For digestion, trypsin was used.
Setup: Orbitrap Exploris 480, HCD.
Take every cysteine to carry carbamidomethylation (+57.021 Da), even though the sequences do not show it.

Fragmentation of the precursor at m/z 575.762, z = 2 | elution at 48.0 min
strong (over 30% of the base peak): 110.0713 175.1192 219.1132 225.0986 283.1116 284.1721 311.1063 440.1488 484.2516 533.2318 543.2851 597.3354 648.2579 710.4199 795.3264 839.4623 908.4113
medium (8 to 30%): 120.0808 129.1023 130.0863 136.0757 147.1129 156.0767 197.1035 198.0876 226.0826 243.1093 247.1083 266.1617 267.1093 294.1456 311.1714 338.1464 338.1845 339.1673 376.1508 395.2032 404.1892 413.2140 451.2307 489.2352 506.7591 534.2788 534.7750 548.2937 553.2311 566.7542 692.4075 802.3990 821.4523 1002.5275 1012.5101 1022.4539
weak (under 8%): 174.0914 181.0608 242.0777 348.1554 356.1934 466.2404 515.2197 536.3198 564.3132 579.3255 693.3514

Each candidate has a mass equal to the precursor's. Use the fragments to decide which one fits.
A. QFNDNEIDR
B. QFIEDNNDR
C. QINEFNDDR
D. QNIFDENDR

The answer is QNIFDENDR, option D.

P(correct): 99%
Ions assigned:
- imm F, 120.0808
- y1, 175.1192
- b2-H2O, 225.0986
- b2-NH3, 226.0826
- b2, 243.1093
- b3-H2O, 338.1845
- b3-NH3, 339.1673
- b3, 356.1934
- y3, 404.1892
- y4-H2O, 515.2197
- y4, 533.2318
- prec-H2O^2+, 566.7542
- y5, 648.2579
- y6, 795.3264
- y7, 908.4113
- y8, 1022.4539